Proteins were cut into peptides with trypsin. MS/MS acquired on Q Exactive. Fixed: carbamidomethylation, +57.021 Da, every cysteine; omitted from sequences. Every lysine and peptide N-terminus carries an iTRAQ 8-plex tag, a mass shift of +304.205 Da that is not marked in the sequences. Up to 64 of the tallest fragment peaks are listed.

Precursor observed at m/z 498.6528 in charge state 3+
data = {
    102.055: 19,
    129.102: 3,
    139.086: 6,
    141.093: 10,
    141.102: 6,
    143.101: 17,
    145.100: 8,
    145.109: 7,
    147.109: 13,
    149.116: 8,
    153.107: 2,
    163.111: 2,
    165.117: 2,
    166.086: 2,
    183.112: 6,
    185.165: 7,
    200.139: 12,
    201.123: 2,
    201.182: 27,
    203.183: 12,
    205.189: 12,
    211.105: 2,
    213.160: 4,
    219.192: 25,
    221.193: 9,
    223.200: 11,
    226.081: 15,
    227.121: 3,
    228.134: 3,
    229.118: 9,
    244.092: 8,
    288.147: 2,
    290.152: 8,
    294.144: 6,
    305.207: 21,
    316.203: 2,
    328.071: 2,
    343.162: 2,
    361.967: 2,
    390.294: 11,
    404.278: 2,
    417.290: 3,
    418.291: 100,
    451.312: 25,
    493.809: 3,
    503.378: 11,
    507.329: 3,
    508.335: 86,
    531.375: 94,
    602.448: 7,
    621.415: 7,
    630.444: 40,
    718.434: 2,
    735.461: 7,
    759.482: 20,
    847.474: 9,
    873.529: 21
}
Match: ILVENLGK
How sure: 99%
Alternative assignments: -
PTMs: only the fixed ones
Elemental formula: C54[13C]14H120N16[15N]2O18
Calculated mass: 1492.9438 Da
Precursor error: -4.9 ppm
Intensity explained: 71%
Cleavages seen: 7 of 7
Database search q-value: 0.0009
Order not fixed by the main ion series: none
Fragment matches: [(102.06, "immonium E"), (185.17, "LV-CO internal"), (200.14, "NL-CO internal"), (201.12, "VE-CO internal"), (211.11, "VE-H2O internal"), (213.16, "LV internal"), (226.08, "EN-H2O internal"), (228.13, "NL internal"), (229.12, "VE internal"), (244.09, "EN internal"), (305.21, "tag ion"), (390.29, "a1"), (418.29, "b1"), (451.31, "y1"), (503.38, "a2"), (508.34, "y2"), (531.38, "b2"), (602.45, "a3"), (621.42, "y3"), (630.44, "b3"), (718.43, "y4-NH3"), (735.46, "y4"), (759.48, "b4"), (847.47, "y5-NH3"), (873.53, "b5")]